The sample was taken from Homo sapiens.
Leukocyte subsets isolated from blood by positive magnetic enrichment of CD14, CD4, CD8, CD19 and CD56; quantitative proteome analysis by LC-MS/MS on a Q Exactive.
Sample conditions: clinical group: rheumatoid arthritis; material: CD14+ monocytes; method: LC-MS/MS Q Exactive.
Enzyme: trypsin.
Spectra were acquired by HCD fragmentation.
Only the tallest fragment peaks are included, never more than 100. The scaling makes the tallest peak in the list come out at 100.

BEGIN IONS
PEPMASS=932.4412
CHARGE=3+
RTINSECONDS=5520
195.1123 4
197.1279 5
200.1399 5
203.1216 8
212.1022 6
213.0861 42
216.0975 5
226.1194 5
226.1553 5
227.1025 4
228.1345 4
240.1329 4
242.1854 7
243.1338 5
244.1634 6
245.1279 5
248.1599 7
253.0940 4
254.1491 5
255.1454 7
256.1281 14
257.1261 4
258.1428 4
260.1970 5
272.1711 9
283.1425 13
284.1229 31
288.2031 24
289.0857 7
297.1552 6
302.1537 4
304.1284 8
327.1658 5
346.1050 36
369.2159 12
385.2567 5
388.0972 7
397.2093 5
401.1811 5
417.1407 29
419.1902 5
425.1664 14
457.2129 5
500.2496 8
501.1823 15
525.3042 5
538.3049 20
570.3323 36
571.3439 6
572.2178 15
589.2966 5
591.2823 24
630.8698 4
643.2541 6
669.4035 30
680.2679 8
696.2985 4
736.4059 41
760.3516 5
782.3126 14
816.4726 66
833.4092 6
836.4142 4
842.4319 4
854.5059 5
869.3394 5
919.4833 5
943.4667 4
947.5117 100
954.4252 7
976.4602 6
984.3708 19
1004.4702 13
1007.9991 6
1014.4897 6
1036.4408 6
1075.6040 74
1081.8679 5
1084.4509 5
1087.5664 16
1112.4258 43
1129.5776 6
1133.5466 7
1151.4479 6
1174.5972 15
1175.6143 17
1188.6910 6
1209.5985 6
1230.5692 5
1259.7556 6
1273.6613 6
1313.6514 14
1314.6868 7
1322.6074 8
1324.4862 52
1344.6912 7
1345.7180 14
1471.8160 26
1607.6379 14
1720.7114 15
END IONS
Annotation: 272.1711 = y2, 385.2567 = y3, 570.3323 = y5, 669.4035 = y6, 816.4726 = y7, 947.5117 = y8, 1075.6040 = y9, 538.3049 = y9^2, 1188.6910 = y10, 1471.8160 = y13, 736.4059 = y13^2, 842.4319 = y15^2, 1133.5466 = y20^2, 836.4142 = y23^3, 782.3126 = b7, 984.3708 = b9, 1112.4258 = b10, 1607.6379 = b15, 1720.7114 = b16, 255.1454 = y2-NH3, 1084.4509 = a10, 213.0861 = int(PD), 226.1194 = int(QP), 242.1854 = int(IK), 253.0940 = int(DH), 284.1229 = int(PDA), 397.2093 = int(PDAI), 425.1664 = int(PDPD), 525.3042 = int(PDAIK)
What it could be:
1) [+43.0058]-MNGALDHSDQPDPDAIKMFVGQIPR (near certain, 99%)
Formula: C119H187N35O39S2
Theoretical neutral mass: 2794.3167 Da
Precursor error: -5.3 ppm
Backbone bonds with an ion: 14 of 24
Organism: Homo sapiens
Precursor neutral mass: 2794.302 Da
Stretches of unproven order: M1-N2, G3-L5, D6-H7, S8-D9, P11-D12, P13-A15, G21-Q22, P24-R25